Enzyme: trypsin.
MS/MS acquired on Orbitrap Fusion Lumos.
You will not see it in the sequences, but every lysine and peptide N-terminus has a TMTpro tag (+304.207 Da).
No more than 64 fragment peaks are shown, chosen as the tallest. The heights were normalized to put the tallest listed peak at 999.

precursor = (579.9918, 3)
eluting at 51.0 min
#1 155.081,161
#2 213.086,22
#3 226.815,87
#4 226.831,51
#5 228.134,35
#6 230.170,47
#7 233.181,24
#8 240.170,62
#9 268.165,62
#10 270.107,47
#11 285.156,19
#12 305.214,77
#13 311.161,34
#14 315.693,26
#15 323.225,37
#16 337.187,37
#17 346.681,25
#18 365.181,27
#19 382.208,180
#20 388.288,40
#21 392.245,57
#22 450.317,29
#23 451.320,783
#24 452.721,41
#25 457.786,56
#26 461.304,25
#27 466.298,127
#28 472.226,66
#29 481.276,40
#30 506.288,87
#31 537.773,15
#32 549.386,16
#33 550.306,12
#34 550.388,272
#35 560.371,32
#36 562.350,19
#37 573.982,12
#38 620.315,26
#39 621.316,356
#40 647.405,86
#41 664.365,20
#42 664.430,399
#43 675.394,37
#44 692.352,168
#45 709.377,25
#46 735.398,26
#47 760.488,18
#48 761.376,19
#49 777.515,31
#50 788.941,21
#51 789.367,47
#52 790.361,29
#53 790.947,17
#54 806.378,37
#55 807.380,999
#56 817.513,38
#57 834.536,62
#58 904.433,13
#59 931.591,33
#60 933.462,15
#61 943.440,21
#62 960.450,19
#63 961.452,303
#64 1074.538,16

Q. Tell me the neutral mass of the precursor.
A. 1736.954 Da, i.e. (m/z − 1.00728) × 3.

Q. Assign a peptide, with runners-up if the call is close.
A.
* SNDADPGLNVK	0.99

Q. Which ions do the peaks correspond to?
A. 155.08 internal PG, 213.09 internal DP, 228.13 internal LN, 268.17 internal PGL, 270.11 internal DPG, 285.16 internal GLN, 305.21 cleaved tag, 382.21 internal PGLN, 392.25 b1, 451.32 y1, 457.79 y6-NH3^2, 466.30 y6^2, 481.28 internal PGLNV, 506.29 b2, 550.39 y2, 573.98 precursor-H2O^3, 621.32 b3, 647.41 y3-NH3, 664.43 y3, 692.35 b4, 760.49 y4-NH3, 777.52 y4, 789.37 b5-H2O, 790.36 b5-NH3, 807.38 b5, 817.51 y5-NH3, 834.54 y5, 904.43 b6, 931.59 y6, 933.46 a7, 943.44 b7-H2O, 961.45 b7, 1074.54 b8

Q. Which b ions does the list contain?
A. b1, b2, b3, b4, b5, b6, b7 and b8.

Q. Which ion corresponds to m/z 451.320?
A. The peak at m/z 451.320 comes from y1, that is, the last residue (K), charge 1+.

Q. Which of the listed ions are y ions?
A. y1, y2, y3, y4, y5 and y6.